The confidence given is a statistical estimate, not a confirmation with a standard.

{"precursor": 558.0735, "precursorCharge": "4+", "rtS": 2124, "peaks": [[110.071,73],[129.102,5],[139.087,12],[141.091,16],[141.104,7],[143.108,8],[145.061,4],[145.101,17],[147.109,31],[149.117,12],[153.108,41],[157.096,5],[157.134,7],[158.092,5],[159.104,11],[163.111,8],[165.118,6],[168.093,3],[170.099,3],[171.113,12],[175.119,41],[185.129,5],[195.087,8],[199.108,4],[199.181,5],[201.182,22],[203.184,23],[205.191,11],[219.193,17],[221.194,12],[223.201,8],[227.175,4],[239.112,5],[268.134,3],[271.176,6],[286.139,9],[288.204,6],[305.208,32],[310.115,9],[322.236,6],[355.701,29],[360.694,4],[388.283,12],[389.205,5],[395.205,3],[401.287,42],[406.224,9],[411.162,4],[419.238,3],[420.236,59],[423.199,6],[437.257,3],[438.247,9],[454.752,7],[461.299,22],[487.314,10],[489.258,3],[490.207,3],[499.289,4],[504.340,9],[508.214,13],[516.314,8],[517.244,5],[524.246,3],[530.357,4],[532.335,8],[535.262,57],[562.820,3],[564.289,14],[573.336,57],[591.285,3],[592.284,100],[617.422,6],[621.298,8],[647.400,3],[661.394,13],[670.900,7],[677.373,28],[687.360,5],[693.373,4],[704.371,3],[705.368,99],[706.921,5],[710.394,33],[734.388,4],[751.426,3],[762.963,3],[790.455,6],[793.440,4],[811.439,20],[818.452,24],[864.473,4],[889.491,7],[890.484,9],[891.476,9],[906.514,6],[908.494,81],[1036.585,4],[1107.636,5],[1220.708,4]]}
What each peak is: [(175.119, "y1 +R"), (288.204, "y2 +I"), (401.287, "y3 +I"), (516.314, "y4 +D"), (573.336, "y5 +G"), (710.394, "y6 +H"), (355.701, "y6^2+"), (811.439, "y7 +T"), (406.224, "y7^2+"), (908.494, "y8 +P"), (454.752, "y8^2+"), (670.900, "y9^2+ +K[+304.2054]"), (762.963, "y11^2+ +LA"), (420.236, "b1 +[+304.2054]-D"), (535.262, "b2 +N[+0.9840]"), (592.284, "b3 +G"), (705.368, "b4 +L"), (818.452, "b5 +L"), (889.491, "b6 +A"), (661.394, "b7^2+ +K[+304.2054]"), (158.092, "y1-NH3"), (271.176, "y2-NH3"), (499.289, "y4-NH3"), (693.373, "y6-NH3"), (793.440, "y7-H2O"), (890.484, "y8-H2O"), (891.476, "y8-NH3"), (687.360, "b4-H2O"), (564.289, "a3"), (677.373, "a4"), (790.455, "a5"), (157.134, "int LA-CO"), (171.113, "int GL"), (185.129, "int LA"), (195.087, "int HG"), (199.108, "int PT"), (199.181, "int LL-CO"), (227.175, "int LL"), (239.112, "int TH"), (286.139, "int N[+0.9840]GL"), (310.115, "int HGD"), (411.162, "int THGD"), (423.199, "int HGDI"), (508.214, "int PTHGD"), (530.357, "int K[+304.2054]P"), (621.298, "int PTHGDI"), (110.071, "immonium H")]
Call: [+304.2054]-DN[+0.9840]GLLAK[+304.2054]PTHGDIIR (99%)
Precursor error: -4.0 ppm; Matched intensity: 67%; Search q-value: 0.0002

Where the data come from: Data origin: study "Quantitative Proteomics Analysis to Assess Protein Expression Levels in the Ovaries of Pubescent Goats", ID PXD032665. The material is from Capra hircus. Sample conditions: strain: Anhui white goat; material: ovary; itraq mix: prepubertal and pubertal ovaries. Proteolysis: trypsin. Acquisition instrument: Q Exactive HF.